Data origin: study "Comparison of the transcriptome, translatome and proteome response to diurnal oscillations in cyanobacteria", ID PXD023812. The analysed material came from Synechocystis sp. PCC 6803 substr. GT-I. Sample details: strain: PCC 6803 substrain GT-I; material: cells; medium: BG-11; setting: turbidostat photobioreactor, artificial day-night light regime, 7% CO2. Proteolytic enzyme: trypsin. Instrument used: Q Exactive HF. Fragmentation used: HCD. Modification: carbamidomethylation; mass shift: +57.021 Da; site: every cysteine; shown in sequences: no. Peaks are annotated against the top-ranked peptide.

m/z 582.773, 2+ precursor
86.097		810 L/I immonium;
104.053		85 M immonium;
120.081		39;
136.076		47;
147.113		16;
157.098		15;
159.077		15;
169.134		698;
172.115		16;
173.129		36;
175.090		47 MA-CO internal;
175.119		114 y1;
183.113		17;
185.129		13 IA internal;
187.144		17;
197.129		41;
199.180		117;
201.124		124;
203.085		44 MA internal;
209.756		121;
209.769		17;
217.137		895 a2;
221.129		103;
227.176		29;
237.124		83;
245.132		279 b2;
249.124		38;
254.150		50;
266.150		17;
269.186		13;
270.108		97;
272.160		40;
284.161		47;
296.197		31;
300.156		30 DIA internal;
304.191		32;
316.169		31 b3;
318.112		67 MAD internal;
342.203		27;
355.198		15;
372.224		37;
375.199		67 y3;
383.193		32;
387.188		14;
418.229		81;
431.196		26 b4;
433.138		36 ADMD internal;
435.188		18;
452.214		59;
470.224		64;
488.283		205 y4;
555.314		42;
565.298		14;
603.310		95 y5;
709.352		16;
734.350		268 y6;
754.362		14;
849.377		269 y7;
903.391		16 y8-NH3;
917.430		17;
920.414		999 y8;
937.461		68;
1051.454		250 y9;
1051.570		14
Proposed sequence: IMADMDIAER - high, 99%
PTMs: none
Chemical formula: C47H81N13O17S2
Calculated monoisotopic mass: 1163.5315 Da
Bonds covered: 8 of 9
Residues the ladder does not order: A8-E9